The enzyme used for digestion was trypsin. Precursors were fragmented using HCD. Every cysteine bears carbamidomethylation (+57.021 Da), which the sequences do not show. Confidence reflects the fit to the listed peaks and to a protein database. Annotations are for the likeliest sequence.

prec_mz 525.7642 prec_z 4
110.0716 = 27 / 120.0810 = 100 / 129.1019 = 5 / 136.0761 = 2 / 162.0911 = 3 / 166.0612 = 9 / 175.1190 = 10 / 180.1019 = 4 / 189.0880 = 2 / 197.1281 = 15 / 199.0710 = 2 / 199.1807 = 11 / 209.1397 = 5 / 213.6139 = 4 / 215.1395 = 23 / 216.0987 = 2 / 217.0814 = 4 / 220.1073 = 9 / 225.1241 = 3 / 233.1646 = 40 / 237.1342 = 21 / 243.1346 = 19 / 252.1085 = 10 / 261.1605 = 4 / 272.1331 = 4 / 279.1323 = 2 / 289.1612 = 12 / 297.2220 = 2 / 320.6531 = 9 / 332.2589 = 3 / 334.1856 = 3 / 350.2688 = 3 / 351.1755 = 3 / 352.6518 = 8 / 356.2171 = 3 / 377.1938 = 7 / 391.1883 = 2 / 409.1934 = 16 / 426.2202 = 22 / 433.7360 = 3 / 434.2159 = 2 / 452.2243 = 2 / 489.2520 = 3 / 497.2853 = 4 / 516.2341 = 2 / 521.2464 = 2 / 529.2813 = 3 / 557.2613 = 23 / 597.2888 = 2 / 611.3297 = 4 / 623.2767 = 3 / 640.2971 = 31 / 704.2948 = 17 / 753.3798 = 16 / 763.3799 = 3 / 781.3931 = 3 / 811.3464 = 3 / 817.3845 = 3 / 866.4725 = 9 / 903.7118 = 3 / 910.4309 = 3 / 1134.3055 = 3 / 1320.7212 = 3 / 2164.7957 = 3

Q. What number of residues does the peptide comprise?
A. It has 17 residues.

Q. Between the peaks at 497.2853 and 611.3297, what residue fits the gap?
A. The distance between the peaks is 114.0444, which fits the residue mass of asparagine (N), 114.0429.

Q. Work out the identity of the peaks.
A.
* 175.12 = y1+
* 289.16 = y2+
* 426.22 = y3+
* 213.61 = y3++
* 557.26 = y4+
* 279.13 = y4++
* 704.29 = y5+
* 352.65 = y5++
* 817.38 = y6+
* 409.19 = y6++
* 261.16 = b2+
* 497.29 = b4+
* 611.33 = b5+
* 272.13 = y2-NH3+
* 640.30 = y5-CH4SO+
* 320.65 = y5-CH4SO++
* 753.38 = y6-CH4SO+
* 377.19 = y6-CH4SO++
* 521.25 = y8-H2O++
* 781.39 = b7-H2O+
* 233.16 = a2+
* 189.09 = internal-TS
* 199.07 = internal-SE-H2O
* 209.14 = internal-VH-CO
* 215.14 = internal-EL-CO
* 216.10 = internal-NT
* 217.08 = internal-SE
* 225.12 = internal-EL-H2O
* 237.13 = internal-VH
* 243.13 = internal-EL
* 252.11 = internal-HN
* 351.18 = internal-VHN
* 356.22 = internal-LEL
* 452.22 = internal-VHNT
* 110.07 = immonium H
* 120.08 = immonium F

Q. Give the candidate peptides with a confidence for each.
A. {"FIVHNTSELELLM(ox)MHNR": "99%"}

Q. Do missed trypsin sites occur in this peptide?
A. The peptide contains none.

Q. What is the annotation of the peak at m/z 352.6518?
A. Ion: y5++. m/z: 352.6518. Corresponds to the last 5 residues (MMHNR), charge 2+.

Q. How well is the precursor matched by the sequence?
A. Calculated m/z 525.7646 implies an error of -0.7 ppm.